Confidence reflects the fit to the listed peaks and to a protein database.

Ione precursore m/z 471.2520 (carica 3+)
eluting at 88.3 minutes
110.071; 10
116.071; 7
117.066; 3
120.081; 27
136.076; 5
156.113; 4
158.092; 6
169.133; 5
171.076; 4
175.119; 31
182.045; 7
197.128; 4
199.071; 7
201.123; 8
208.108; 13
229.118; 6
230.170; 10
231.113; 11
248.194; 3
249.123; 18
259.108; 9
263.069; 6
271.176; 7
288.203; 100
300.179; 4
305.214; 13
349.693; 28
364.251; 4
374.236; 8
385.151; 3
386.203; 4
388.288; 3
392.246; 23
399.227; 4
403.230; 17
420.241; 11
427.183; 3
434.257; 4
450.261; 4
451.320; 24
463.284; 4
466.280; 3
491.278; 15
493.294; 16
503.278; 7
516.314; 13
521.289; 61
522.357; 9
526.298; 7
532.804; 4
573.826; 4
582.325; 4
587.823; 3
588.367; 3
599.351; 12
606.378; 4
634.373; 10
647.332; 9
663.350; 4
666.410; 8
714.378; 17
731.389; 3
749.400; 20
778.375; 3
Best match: (+304.21)-SELDM(+15.99)LDIR, near certain
Monoisotopic mass: 1410.7349 Da
Share of listed intensity explained: 55%
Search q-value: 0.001
Source protein: Annexin A6 (ANXA6, P08133)
Neutral mass: 1410.734 Da
Order not shown by the fragments: none
Fragment ions: 158.092 y1-17, 175.119 y1, 201.123 internal-LD-28, 229.118 internal-LD, 263.069 internal-DM(+15.99), 271.176 y2-17, 288.203 y2, 305.214 intact tag, 364.251 a1, 386.203 y3-17, 392.246 b1, 403.230 y3, 493.294 a2, 503.278 b2-18, 516.314 y4, 521.289 b2, 599.351 y5-64, 606.378 a3, 634.373 b3, 663.350 y5, 714.378 y6-64, 731.389 b4-18, 749.400 b4, 778.375 y6

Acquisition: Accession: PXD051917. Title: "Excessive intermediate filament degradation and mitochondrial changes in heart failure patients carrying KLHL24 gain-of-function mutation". The sample comes from Homo sapiens. Peptides were generated by digestion with trypsin. Run on Orbitrap Exploris 480, fragmented with HCD.